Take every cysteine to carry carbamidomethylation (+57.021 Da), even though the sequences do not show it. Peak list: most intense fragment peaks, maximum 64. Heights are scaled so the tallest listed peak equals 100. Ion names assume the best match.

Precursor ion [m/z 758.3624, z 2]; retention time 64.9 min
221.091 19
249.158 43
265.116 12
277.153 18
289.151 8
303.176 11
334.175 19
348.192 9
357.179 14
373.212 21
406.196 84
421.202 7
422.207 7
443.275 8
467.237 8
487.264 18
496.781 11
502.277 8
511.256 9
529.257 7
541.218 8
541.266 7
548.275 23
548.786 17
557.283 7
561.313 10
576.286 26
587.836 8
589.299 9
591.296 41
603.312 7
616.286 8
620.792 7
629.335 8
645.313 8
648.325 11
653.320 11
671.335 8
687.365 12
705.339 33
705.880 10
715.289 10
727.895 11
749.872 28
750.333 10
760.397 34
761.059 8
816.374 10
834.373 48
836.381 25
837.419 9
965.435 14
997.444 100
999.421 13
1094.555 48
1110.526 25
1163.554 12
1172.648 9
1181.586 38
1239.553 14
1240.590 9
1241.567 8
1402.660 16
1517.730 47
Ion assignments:
y3	303.176
y5	576.286
y6	705.339
y7	834.373
y8	997.444
y9	1110.526
y10	1239.553
b2	277.153
b3	406.196
y7-H2O	816.374
a2	249.158
Candidates, best first:
1) IYEIYEEICGAR | 99%
Chemical formula: C67H102N16O22S | Calculated mass: 1514.7075 Da | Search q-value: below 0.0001 | Protein match: NADH-quinone oxidoreductase subunit D (nuoD, A5FKI7) | Measured neutral mass: 1514.710 Da

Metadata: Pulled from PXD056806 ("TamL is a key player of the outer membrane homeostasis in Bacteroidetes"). The biological material was derived from Flavobacterium johnsoniae. Enzyme used for proteolysis: trypsin. Acquisition was done on timsTOF Pro.